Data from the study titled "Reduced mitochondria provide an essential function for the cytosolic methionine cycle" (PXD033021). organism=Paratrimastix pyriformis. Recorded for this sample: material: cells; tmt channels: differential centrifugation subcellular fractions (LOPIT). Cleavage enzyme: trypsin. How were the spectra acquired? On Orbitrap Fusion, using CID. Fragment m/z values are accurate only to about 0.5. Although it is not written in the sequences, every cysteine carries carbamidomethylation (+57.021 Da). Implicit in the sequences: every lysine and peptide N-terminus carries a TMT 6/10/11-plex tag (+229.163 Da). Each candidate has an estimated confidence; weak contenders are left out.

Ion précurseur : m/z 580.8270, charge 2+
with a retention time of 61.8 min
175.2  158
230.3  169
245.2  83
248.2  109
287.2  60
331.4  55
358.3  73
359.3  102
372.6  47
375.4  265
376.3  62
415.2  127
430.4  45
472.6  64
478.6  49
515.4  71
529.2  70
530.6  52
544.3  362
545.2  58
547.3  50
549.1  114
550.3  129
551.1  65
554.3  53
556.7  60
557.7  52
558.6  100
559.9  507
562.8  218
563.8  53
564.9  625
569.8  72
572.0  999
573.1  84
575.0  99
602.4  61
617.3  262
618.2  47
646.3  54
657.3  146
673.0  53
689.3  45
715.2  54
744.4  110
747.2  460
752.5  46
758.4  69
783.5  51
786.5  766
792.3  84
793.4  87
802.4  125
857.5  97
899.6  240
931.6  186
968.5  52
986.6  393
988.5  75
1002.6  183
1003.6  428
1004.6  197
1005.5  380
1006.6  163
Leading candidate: GQELELSR
P(correct): 0.99
Modifications: only the fixed ones; Chemical formula: C46[13C]4H86N13[15N]O17; Theoretical neutral mass: 1159.6400 Da; Precursor mass error: -0.5 ppm; Explained intensity: 41%; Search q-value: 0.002; Taxon: Paratrimastix pyriformis; Precursor neutral mass: 1159.639 Da; Order not shown by the fragments: none
Identified fragments: {"572.0": "precursor-18^2+", "786.5": "b5", "986.6": "b7", "544.3": "b3", "375.4": "y3", "617.3": "y5", "899.6": "b6", "175.2": "y1", "657.3": "b4", "415.2": "b2", "857.5": "y7-17", "245.2": "y2-17", "358.3": "y3-17", "376.3": "y3 isotope", "287.2": "b1", "545.2": "b3 isotope", "968.5": "b7-18", "618.2": "y5 isotope"}